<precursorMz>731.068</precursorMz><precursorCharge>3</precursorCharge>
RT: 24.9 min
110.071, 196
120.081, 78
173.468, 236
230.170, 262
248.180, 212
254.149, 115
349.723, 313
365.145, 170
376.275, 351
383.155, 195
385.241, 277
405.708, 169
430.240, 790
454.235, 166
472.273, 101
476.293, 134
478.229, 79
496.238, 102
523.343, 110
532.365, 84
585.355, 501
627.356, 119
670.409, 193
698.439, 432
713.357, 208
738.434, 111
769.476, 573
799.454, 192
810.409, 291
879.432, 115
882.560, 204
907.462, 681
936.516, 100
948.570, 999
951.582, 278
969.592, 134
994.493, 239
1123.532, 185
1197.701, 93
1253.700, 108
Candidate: [+229.1629]-GANIIALSVESPPPADPSAR
Match probability: 0.99
PTMs: a TMT 6/10/11-plex tag on the N-terminus | Calculated mass: 2190.1847 Da | Explained intensity: 57% | Backbone bonds with an ion: 12 of 19 | Protein's organism: Chaetomium thermophilum | Neutral mass: 2190.182 Da | Residues the ladder does not order: G1-N3, P14-D16, P17-R20
Peaks accounted for:
- y4, 430.240
- y7 +PAD, 713.357
- y8 +P, 810.409
- y8^2, 405.708
- y9 +P, 907.462
- y9^2, 454.235
- y10 +S, 994.493
- y11 +E, 1123.532
- b3 +[+229.1629]-GAN, 472.273
- b4 +I, 585.355
- b5 +I, 698.439
- b6 +A, 769.476
- b7 +L, 882.560
- b8 +S, 969.592
- b10 +VE, 1197.701
- b8-H2O, 951.582
- int(IALS), 385.241
- int(PPPAD), 478.229
- tag ion, 230.170

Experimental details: Material from Thermochaetoides thermophila was analysed. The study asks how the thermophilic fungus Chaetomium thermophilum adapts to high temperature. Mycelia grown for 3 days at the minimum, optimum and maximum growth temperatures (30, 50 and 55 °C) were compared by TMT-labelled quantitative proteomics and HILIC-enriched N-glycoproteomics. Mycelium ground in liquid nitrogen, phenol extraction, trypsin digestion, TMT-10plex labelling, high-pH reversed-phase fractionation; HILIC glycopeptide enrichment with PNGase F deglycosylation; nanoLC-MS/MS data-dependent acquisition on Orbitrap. Conditions of this sample: strain: CGMCC 3.17990; material: mycelium; medium: CCM medium; time: 3 days growth; temperature: 30, 50 and 55 °C mixed in one TMT set; fraction: 3. Enzyme: trypsin. Instrument: Q Exactive Plus, HCD.